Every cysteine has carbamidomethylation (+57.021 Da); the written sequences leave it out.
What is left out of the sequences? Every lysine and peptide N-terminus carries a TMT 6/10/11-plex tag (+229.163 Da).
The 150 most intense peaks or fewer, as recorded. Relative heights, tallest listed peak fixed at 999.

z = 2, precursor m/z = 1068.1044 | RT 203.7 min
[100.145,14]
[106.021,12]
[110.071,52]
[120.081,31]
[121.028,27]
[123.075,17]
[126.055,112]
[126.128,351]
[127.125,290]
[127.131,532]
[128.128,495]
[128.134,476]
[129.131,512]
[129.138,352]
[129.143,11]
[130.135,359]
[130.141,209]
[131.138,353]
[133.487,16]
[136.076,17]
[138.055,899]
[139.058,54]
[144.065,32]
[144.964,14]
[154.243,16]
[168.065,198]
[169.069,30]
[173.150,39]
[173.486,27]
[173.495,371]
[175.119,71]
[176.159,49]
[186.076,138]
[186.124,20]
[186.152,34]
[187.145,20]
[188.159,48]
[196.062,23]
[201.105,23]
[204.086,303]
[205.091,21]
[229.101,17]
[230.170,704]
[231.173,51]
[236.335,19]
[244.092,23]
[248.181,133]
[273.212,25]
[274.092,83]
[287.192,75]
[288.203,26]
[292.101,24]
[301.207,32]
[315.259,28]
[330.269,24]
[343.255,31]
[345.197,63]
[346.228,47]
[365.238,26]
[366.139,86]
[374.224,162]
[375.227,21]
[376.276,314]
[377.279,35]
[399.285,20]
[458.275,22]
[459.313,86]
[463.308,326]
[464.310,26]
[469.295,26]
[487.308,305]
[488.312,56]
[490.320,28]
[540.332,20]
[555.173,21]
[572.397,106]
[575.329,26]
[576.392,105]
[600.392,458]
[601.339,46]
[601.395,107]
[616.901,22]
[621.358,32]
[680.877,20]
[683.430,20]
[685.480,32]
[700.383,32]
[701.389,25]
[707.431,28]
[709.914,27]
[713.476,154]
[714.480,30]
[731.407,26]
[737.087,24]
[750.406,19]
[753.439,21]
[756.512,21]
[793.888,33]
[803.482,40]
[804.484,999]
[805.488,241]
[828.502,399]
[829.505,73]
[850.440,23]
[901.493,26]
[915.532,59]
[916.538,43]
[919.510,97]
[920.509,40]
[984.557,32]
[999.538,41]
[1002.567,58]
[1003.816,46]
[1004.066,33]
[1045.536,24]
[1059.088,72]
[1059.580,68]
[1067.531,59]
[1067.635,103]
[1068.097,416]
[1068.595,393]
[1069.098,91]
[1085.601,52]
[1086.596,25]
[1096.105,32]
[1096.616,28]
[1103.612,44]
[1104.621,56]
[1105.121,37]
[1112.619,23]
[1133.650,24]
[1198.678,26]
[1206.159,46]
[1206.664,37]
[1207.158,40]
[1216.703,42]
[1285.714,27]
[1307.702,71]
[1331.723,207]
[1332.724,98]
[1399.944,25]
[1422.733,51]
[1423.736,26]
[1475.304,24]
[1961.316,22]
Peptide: GSLLIDSSTIDPMISK
Certainty: high
Next best: n/a
Molecular formula: C88[13C]8H165N19[15N]2O30S; Share of listed intensity explained: 64%; Backbone bonds with an ion: 15 of 15; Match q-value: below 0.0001; Species: Sus scrofa; Measured neutral mass: 2134.194 Da; Order taken from the database: none
Peak labels:
126.128 → reporter ion
127.125 → reporter ion
127.131 → reporter ion
128.128 → reporter ion
128.134 → reporter ion
129.131 → reporter ion
129.138 → reporter ion
129.143 → reporter ion
130.135 → reporter ion
130.141 → reporter ion
131.138 → reporter ion
201.105 → PM-CO internal
229.101 → PM internal
230.170 → tag ion
231.173 → tag ion iso1
287.192 → b1+
346.228 → a2+
374.224 → b2+
375.227 → b2+ iso1
376.276 → y1+
377.279 → y1+ iso1
459.313 → a3+
463.308 → y2+
464.310 → y2+ iso1
469.295 → b3-H2O+
487.308 → b3+
488.312 → b3+ iso1
572.397 → a4+
576.392 → y3+
600.392 → b4+
601.395 → b4+ iso1
685.480 → a5+
707.431 → y4+
713.476 → b5+
714.480 → b5+ iso1
804.484 → y5+
805.488 → y5+ iso1
828.502 → b6+
829.505 → b6+ iso1
901.493 → y6-H2O+
915.532 → b7+
916.538 → b7+ iso1
919.510 → y6+
920.509 → y6+ iso1
984.557 → b8-H2O+
1002.567 → b8+
1085.601 → b9-H2O+
1086.596 → b9-H2O+ iso1
1103.612 → b9+
1104.621 → b9+ iso1
1133.650 → y8+
1198.678 → b10-H2O+
1216.703 → b10+
1307.702 → y10+
1331.723 → b11+
1332.724 → b11+ iso1
1422.733 → y11+
1423.736 → y11+ iso1

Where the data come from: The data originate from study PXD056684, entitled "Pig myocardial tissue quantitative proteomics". This one is from Sus scrofa domesticus. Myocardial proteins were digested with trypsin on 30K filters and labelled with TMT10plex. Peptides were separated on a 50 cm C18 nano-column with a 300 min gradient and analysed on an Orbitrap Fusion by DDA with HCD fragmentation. Sample details: strain: Large White; material: myocardial tissue. Enzyme: trypsin. Recorded with HCD fragmentation (instrument: Orbitrap Fusion).